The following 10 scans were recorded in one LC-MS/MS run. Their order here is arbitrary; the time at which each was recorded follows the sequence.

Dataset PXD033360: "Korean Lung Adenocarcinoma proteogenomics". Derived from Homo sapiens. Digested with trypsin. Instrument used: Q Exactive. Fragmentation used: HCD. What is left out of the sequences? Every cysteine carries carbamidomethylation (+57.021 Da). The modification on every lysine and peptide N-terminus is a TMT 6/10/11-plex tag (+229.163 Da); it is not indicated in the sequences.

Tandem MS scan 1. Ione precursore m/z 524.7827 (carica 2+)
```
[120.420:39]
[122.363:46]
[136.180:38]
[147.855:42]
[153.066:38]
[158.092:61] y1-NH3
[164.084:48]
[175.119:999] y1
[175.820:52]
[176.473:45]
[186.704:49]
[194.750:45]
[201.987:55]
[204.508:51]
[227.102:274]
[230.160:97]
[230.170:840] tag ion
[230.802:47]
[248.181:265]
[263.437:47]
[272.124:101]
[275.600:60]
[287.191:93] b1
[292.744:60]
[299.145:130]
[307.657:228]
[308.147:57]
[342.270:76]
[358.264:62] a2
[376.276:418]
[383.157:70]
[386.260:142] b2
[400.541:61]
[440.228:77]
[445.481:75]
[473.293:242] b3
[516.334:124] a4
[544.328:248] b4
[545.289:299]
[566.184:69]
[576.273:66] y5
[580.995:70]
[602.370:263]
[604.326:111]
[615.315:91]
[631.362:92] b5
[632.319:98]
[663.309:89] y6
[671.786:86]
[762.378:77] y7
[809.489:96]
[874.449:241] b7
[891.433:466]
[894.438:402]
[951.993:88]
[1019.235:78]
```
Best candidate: GVSASQDR (99%)
RT (min): 69.7

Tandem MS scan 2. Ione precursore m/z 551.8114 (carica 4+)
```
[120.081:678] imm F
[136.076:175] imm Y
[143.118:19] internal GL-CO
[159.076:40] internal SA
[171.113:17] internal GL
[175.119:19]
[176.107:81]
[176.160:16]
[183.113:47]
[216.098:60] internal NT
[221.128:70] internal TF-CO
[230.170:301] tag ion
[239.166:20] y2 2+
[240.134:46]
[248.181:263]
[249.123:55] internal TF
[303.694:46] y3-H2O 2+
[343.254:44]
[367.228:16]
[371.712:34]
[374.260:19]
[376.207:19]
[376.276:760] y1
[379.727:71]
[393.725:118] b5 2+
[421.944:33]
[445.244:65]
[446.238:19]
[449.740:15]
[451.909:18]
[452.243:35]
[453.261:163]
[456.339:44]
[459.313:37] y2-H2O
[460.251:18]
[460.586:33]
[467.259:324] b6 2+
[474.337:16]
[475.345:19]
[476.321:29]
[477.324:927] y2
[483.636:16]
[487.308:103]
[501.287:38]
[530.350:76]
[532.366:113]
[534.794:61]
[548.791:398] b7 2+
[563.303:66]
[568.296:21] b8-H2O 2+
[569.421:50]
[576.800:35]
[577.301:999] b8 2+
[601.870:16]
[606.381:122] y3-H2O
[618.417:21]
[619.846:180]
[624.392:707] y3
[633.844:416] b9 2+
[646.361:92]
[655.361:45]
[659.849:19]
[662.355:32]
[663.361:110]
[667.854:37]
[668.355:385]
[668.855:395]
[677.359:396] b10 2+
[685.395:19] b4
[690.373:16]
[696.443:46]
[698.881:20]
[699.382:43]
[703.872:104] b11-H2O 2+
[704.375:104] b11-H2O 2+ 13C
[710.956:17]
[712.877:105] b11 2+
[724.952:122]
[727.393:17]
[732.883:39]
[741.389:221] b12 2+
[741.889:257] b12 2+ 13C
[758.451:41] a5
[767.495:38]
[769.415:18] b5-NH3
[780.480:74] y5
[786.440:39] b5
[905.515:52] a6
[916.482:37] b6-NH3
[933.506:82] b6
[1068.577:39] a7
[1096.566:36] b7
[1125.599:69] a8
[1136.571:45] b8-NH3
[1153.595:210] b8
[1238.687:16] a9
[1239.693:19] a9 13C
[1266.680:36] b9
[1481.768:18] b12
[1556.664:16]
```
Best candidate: RANNTFYGLSAGVFTK (99%)
RT (min): 150.1

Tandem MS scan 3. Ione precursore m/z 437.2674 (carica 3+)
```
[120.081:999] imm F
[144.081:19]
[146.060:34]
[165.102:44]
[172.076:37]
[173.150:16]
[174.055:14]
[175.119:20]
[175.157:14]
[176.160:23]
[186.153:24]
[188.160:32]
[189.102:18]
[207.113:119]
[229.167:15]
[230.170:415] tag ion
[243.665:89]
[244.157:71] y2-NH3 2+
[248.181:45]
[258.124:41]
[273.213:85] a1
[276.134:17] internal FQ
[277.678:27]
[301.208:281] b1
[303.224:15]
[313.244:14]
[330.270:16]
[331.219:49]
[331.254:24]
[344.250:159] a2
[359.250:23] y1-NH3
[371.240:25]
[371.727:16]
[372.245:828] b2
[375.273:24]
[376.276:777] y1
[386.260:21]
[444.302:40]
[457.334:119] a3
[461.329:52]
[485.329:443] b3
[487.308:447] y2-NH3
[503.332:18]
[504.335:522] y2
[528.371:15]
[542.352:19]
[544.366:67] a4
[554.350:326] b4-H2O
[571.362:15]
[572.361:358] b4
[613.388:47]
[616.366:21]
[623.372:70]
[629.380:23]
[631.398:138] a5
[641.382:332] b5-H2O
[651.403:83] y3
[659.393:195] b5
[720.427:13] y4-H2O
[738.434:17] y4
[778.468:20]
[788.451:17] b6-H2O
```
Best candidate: AALSSFQK (99%)
RT (min): 129.3

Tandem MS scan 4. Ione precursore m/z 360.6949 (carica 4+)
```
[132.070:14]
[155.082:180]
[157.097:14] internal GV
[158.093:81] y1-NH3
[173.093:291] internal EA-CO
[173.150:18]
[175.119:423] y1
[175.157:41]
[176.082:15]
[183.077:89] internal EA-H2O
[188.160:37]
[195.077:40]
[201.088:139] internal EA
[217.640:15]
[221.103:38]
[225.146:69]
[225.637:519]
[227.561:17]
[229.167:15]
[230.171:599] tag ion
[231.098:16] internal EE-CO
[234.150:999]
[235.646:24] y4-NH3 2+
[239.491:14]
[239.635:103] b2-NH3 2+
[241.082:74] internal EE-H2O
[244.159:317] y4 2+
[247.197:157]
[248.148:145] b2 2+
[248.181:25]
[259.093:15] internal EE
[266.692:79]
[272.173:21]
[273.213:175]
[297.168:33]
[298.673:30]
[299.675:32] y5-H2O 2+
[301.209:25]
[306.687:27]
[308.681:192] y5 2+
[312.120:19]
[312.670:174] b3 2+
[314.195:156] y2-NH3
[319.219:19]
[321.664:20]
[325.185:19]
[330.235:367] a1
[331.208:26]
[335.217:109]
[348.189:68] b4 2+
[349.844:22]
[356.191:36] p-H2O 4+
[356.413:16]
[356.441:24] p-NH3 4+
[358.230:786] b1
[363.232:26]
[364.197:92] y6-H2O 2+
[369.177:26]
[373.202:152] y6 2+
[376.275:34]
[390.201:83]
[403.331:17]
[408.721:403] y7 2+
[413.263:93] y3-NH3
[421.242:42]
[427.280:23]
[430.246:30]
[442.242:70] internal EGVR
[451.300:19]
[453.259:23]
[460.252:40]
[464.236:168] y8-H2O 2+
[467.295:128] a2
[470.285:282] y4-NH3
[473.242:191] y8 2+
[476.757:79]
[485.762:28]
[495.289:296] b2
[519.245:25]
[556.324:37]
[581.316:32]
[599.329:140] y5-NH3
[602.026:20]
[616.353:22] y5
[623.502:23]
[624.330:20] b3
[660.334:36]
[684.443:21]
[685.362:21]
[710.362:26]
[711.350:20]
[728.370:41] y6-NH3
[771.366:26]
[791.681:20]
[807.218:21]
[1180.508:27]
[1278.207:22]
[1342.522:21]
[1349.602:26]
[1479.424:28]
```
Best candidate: QHEAEEGVRR (99%)
RT (min): 56.0

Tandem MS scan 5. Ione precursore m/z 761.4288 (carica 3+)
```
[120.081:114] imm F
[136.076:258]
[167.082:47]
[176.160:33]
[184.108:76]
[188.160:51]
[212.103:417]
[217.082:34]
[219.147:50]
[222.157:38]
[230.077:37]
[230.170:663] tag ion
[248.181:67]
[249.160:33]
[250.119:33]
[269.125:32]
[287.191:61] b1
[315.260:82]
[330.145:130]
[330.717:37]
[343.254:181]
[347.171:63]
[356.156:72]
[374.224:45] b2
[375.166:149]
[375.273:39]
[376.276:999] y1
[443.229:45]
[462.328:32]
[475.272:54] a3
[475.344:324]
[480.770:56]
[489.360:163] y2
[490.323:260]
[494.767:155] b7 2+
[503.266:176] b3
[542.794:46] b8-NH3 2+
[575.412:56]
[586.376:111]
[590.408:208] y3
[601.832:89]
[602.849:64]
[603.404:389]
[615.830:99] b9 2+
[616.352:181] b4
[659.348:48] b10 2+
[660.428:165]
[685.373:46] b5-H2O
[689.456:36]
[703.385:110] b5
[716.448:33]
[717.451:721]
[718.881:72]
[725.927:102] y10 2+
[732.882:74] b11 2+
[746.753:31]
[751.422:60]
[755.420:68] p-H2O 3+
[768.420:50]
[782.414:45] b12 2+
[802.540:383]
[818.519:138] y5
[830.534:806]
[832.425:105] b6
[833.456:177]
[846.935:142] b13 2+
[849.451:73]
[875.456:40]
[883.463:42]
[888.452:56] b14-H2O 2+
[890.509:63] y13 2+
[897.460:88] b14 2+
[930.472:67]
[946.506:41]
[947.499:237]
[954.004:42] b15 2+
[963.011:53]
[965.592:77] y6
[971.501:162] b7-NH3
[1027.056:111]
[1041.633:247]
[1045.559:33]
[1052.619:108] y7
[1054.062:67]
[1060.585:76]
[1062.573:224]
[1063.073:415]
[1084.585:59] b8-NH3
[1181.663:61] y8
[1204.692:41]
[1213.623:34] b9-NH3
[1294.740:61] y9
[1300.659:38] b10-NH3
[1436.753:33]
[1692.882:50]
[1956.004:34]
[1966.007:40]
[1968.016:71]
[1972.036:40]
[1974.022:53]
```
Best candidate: GSELSERIESFVETLK (99%)
RT (min): 173.1

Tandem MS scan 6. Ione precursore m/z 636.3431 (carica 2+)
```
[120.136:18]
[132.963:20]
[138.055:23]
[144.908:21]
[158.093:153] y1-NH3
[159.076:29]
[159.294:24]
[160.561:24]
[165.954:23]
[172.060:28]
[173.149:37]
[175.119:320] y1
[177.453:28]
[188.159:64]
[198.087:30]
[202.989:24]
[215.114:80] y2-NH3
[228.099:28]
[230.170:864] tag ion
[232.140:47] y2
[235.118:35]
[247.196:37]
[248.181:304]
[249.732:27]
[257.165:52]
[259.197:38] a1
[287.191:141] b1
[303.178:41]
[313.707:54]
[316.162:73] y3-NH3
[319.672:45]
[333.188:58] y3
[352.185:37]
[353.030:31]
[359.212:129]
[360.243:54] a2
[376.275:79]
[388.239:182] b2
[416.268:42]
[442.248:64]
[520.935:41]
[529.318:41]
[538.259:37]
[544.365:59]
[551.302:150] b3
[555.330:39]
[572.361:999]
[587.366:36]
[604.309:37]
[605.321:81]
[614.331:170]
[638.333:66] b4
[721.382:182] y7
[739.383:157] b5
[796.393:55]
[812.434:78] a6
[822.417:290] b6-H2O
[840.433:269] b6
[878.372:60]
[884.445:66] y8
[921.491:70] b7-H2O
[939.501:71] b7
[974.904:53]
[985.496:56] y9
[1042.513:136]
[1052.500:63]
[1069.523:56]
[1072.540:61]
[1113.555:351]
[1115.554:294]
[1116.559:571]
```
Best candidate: GTYSTTVTGR (99%)
RT (min): 92.4

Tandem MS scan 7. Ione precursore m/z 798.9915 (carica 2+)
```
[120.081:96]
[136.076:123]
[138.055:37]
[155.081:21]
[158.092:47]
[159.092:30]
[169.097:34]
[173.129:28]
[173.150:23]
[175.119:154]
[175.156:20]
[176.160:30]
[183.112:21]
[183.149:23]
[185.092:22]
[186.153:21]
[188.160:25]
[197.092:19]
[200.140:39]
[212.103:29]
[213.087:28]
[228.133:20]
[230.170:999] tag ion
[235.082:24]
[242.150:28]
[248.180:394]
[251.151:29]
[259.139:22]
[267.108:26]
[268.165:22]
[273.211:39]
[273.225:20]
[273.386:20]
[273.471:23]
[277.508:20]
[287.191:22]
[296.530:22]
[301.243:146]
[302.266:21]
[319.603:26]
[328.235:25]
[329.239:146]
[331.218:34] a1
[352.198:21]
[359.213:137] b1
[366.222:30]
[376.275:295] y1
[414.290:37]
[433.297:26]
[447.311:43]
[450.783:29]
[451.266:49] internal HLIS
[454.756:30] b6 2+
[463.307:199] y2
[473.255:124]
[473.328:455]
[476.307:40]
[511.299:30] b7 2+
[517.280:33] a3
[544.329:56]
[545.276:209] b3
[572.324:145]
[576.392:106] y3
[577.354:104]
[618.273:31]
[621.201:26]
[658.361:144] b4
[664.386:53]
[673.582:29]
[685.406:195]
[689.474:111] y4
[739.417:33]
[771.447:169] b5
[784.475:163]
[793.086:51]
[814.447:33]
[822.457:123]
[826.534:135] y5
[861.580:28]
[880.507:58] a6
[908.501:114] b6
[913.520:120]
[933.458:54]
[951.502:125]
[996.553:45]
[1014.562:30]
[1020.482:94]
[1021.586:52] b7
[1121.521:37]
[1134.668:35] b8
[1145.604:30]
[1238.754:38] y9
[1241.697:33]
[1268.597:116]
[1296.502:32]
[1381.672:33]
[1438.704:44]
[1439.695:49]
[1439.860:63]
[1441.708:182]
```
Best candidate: EGEIIHLISK (99%)
RT (min): 147.8

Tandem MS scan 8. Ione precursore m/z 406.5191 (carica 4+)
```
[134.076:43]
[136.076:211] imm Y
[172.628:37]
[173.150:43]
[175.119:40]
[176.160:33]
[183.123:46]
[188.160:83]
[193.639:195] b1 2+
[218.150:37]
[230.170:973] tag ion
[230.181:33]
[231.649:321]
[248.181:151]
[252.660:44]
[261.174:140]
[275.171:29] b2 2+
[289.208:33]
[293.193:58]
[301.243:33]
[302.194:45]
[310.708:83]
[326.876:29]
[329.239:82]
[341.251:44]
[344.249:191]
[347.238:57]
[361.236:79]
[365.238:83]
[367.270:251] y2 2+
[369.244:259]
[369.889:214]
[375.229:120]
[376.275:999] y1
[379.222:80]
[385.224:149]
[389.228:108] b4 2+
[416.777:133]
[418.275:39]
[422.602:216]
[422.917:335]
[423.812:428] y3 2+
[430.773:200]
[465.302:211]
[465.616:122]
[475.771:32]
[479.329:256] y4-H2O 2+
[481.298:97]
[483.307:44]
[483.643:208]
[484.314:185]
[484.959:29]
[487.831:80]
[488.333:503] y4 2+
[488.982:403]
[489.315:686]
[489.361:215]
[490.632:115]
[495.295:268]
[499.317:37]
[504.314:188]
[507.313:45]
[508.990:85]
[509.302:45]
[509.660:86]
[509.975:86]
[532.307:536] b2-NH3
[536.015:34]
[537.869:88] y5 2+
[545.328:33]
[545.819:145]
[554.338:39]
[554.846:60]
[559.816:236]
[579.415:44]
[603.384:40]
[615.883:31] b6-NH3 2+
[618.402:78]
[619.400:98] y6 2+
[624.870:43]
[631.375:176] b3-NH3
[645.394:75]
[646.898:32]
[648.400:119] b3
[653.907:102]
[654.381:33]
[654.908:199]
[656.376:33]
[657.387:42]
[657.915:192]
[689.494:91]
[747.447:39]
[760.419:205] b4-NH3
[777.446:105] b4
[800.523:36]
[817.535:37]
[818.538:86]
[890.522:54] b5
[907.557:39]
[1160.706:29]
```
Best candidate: RYVELKK (99%)
RT (min): 100.9

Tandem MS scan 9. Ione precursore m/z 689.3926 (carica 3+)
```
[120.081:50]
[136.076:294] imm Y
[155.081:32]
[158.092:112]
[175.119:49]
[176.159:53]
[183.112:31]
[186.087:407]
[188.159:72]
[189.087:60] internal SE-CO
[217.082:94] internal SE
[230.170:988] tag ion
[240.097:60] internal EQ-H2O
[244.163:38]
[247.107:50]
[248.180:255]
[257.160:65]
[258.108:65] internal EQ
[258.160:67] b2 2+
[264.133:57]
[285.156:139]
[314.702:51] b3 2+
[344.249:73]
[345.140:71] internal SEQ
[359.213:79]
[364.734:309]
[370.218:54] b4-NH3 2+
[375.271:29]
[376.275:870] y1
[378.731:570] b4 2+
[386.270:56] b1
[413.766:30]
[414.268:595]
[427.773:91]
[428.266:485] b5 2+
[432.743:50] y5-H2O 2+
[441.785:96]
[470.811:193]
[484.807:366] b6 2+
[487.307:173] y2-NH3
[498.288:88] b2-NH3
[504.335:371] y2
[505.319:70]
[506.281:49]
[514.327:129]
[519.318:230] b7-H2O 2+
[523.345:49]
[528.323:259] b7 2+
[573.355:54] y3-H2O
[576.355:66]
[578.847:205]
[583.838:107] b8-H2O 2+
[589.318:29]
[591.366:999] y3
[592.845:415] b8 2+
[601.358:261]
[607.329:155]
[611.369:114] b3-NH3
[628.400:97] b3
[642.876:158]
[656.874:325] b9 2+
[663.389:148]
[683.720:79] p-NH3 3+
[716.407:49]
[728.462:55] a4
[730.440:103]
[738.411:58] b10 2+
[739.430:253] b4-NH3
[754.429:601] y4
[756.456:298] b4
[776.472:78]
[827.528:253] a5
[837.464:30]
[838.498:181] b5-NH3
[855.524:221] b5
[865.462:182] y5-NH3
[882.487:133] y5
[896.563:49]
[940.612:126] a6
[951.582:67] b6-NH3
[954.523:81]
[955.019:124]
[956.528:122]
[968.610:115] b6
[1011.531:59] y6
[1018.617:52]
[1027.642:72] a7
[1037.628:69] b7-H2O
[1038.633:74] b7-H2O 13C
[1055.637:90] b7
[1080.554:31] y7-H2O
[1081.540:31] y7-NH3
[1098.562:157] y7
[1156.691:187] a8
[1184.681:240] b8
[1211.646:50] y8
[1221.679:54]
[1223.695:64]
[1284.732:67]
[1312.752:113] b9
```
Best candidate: RELQVLSEQYSQK (99%)
RT (min): 132.7

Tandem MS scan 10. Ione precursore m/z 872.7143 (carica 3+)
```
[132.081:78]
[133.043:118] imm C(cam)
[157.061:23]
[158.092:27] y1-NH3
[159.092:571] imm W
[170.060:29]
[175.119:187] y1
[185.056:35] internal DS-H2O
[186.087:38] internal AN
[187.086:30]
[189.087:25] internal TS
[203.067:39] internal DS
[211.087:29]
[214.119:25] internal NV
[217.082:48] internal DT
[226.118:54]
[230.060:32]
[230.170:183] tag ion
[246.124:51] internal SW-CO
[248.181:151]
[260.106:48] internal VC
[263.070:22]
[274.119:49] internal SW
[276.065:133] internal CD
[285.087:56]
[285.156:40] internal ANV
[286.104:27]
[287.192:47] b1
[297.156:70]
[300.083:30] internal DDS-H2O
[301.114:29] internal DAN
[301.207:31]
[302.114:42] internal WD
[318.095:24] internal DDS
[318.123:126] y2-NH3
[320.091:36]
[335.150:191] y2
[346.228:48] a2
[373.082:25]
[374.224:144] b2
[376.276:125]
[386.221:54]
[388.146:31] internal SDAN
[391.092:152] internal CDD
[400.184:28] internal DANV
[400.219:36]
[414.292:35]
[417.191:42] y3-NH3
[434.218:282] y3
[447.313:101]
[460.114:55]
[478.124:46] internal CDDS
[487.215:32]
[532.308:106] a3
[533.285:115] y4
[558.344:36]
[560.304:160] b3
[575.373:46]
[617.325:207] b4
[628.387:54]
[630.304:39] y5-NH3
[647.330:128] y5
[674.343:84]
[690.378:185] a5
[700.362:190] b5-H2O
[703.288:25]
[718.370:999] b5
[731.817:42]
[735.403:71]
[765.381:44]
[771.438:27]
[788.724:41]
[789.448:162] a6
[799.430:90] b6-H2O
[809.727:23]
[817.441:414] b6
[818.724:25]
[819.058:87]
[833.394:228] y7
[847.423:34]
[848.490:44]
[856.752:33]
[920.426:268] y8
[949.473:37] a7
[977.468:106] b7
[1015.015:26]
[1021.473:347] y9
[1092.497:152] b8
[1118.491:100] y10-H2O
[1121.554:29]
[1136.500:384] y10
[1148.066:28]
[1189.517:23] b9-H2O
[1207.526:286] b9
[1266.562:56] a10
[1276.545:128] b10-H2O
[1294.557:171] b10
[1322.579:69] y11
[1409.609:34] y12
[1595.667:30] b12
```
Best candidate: GSWGTVCDDSWDTSDANVVCR (95%)
RT (min): 153.3